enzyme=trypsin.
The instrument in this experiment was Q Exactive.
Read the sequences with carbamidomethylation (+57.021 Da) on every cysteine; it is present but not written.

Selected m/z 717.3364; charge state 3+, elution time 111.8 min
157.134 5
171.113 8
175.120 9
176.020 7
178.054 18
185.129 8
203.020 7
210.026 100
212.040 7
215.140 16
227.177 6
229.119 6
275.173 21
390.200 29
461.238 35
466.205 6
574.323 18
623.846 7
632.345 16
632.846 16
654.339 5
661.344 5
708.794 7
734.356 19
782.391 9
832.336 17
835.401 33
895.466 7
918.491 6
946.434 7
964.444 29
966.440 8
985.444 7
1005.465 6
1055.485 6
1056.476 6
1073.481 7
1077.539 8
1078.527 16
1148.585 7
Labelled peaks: 157.134 internal AI-CO | 171.113 internal VA | 185.129 internal AI | 229.119 b2 | 275.173 y3 | 390.200 y4 | 461.238 y5 | 574.323 y6 | 734.356 y7 | 832.336 b8 | 835.401 y8 | 946.434 y9-H2O | 964.444 y9 | 1073.481 b11 | 1077.539 y10
Proposed peptides:
- IDGDSESQVAAIETCIADGAK (99%)
Mass error: +1.3 ppm
Matched intensity: 45%
Cleavages seen: 10 of 20
Order taken from the database: I1-D2, G3-Q8, V9-A11, G19-K21